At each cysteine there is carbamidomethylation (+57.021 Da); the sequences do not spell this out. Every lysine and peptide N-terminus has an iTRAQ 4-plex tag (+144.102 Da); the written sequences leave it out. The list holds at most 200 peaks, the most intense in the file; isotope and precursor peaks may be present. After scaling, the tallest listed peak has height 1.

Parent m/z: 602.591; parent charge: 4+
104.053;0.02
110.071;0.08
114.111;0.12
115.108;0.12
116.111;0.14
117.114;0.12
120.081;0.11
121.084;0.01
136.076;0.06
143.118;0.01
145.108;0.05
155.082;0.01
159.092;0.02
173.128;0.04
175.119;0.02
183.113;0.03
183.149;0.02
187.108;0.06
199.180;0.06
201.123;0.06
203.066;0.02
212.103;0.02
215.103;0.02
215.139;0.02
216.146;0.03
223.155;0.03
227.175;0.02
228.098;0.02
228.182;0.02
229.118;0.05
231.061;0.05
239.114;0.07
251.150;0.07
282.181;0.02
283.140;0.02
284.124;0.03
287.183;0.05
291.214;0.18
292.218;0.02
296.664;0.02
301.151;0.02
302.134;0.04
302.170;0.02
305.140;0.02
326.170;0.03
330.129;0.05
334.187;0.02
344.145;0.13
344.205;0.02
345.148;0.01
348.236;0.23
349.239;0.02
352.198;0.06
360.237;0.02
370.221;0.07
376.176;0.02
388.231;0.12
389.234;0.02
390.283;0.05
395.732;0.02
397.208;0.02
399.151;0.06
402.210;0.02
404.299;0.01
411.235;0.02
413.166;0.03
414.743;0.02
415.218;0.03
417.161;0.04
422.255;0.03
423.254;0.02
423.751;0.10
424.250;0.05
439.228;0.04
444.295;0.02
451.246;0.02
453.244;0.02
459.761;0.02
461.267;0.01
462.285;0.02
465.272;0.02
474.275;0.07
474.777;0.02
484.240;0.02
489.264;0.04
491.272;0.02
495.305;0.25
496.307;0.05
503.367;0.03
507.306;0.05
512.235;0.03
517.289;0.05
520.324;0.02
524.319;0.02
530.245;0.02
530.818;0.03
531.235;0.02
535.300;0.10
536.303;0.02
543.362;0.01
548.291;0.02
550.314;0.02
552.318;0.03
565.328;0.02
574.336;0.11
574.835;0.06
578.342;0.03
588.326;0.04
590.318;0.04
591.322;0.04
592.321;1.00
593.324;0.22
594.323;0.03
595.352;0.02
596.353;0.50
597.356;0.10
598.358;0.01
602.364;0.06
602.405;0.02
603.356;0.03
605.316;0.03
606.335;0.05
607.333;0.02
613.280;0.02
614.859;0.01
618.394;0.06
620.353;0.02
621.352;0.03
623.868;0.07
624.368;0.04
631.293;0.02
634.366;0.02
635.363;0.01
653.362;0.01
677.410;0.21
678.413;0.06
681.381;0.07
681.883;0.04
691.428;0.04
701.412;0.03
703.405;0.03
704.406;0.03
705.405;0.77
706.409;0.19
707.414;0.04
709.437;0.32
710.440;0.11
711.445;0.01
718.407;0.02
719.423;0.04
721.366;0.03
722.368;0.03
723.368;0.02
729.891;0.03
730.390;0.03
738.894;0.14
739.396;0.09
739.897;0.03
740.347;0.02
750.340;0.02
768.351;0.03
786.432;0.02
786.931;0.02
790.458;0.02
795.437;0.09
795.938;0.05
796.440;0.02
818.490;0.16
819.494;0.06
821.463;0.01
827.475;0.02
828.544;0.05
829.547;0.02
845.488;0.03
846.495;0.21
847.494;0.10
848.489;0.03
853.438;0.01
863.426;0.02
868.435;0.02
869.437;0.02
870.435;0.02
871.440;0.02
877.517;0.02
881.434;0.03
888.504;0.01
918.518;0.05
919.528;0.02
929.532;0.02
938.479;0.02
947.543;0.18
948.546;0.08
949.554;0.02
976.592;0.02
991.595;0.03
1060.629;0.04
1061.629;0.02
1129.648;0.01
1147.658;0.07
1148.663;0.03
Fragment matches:
  291.214 y1 +K
  348.236 y2 +G
  495.305 y3 +F
  596.353 y4 +T
  709.437 y5 +L
  846.495 y6 +H
  423.751 y6^2
  947.543 y7 +T
  474.275 y7^2
  1060.629 y8 +L
  530.818 y8^2
  1147.658 y9 +S
  574.336 y9^2
  623.868 y10^2 +V
  681.381 y11^2 +D
  738.894 y12^2 +D
  795.437 y13^2 +L
  216.146 b1 +A
  287.183 b2 +A
  388.231 b3 +T
  535.300 b4 +F
  592.321 b5 +G
  705.405 b6 +L
  818.490 b7 +I
  578.342 y4-18
  691.428 y5-18
  414.743 y6-18^2
  929.532 y7-18
  465.272 y7-18^2
  1129.648 y9-18
  565.328 y9-18^2
  614.859 y10-18^2
  729.891 y12-18^2
  786.432 y13-18^2
  370.221 b3-18
  517.289 b4-18
  360.237 a3
  507.306 a4
  677.410 a6
  173.128 int(SL-28)
  183.113 int(SL-18)
  187.108 int(VS)
  199.180 int(LI-28)
  201.123 int(SL)
  203.066 int(DD-28)
  215.103 int(DV)
  215.139 int(LT)
  223.155 int(HL-28)
  227.175 int(LI)
  229.118 int(LD)
  231.061 int(DD)
  239.114 int(TH)
  251.150 int(HL)
  284.124 int(DVS-18)
  302.134 int(DVS)
  302.170 int(SLT)
  330.129 int(DDV)
  334.187 int(LTH-18)
  344.145 int(LDD)
  352.198 int(LTH)
  415.218 int(DVSL)
  417.161 int(DDVS)
  439.228 int(SLTH)
  453.244 int(THLT)
  110.071 imm(H)
  120.081 imm(F)
  145.108 whole tag
  114.111 reporter ion
  115.108 reporter ion
  116.111 reporter ion
  117.114 reporter ion
  121.084 imm(F) 13C
  292.218 y1 13C
  345.148 int(LDD) 13C
  349.239 y2 13C
  389.234 b3 13C
  424.250 y6^2 13C
  474.777 y7^2 13C
  496.307 y3 13C
  536.303 b4 13C
  574.835 y9^2 13C
  593.324 b5 13C
  594.323 b5 13C2
  597.356 y4 13C
  598.358 y4 13C2
  624.368 y10^2 13C
  678.413 a6 13C
  681.883 y11^2 13C
  706.409 b6 13C
  707.414 b6 13C2
  710.440 y5 13C
  711.445 y5 13C2
  730.390 y12-18^2 13C
  739.396 y12^2 13C
  739.897 y12^2 13C2
  786.931 y13-18^2 13C
  795.938 y13^2 13C
  796.440 y13^2 13C2
  819.494 b7 13C
  847.494 y6 13C
  948.546 y7 13C
  949.554 y7 13C2
  1061.629 y8 13C
  1148.663 y9 13C
Call: AATFGLILDDVSLTHLTFGK
ID confidence: very strong
Other possibilities: none in contention
Monoisotopic mass: 2406.3402 Da
Measured neutral mass: 2406.335 Da
Order not fixed by the main ion series: none

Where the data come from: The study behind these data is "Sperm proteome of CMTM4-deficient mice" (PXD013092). Taxon: Mus musculus. Sample conditions: material: sperm; itraq mix: Cmtm4 knockout and wild type. Peptides were produced with trypsin as the protease. Measurements were performed with Q Exactive as the instrument.